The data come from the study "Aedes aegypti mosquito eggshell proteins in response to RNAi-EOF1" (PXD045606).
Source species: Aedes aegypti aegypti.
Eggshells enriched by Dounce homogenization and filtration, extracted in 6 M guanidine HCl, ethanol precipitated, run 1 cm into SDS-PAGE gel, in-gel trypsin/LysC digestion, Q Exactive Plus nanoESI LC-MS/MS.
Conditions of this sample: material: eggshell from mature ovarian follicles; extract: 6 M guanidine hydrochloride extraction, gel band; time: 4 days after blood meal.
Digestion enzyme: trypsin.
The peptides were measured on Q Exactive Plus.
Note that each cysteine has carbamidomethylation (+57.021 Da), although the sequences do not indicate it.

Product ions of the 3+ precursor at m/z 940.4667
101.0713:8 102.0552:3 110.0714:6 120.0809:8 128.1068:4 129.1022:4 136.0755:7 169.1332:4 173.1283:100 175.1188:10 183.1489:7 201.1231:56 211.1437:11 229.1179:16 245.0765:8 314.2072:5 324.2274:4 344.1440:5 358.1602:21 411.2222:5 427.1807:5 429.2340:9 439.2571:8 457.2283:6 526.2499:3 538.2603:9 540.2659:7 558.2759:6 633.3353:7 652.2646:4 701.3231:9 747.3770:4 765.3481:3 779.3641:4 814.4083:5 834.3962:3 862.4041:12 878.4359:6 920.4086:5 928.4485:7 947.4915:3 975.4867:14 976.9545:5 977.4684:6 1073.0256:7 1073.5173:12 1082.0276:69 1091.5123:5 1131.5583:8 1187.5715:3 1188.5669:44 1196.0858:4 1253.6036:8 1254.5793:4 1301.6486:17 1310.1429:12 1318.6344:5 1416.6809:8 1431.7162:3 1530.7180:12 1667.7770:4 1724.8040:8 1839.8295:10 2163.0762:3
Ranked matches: {"TVLDEVPLIDGHNDLPYNLYSFER": 0.99}
Modifications: none; Formula: C128H191N31O41; Error: -1.1 ppm; Share of listed intensity explained: 84%; Bond coverage: 19 of 23; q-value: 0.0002; Organism: Aedes aegypti; Measured neutral mass: 2818.378 Da
Ions assigned:
* 102.0552 = imm E
* 110.0714 = imm H
* 120.0809 = imm F
* 136.0755 = imm Y
* 173.1283 = a2
* 175.1188 = y1
* 183.1489 = int(PL-CO)
* 201.1231 = b2
* 211.1437 = int(PL)
* 229.1179 = int(LD)
* 245.0765 = int(DE)
* 314.2072 = b3
* 324.2274 = int(PLI)
* 344.1440 = int(DEV)
* 358.1602 = int(LDE)
* 411.2222 = b4-H2O
* 429.2340 = b4
* 439.2571 = int(EVPL)
* 457.2283 = int(VLDE)
* 538.2603 = y4
* 540.2659 = b5-H2O
* 558.2759 = b5
* 633.3353 = int(PLIDGH)
* 701.3231 = y5
* 814.4083 = y6
* 834.3962 = y13++
* 920.4086 = y15++
* 928.4485 = y7
* 976.9545 = y16++
* 1073.0256 = y18-H2O++
* 1082.0276 = y18++
* 1091.5123 = y8
* 1131.5583 = y19++
* 1187.5715 = y20-NH3++
* 1188.5669 = y9
* 1196.0858 = y20++
* 1253.6036 = y21++
* 1301.6486 = y10
* 1310.1429 = y22++
* 1416.6809 = y11
* 1530.7180 = y12
* 1667.7770 = y13
* 1724.8040 = y14
* 1839.8295 = y15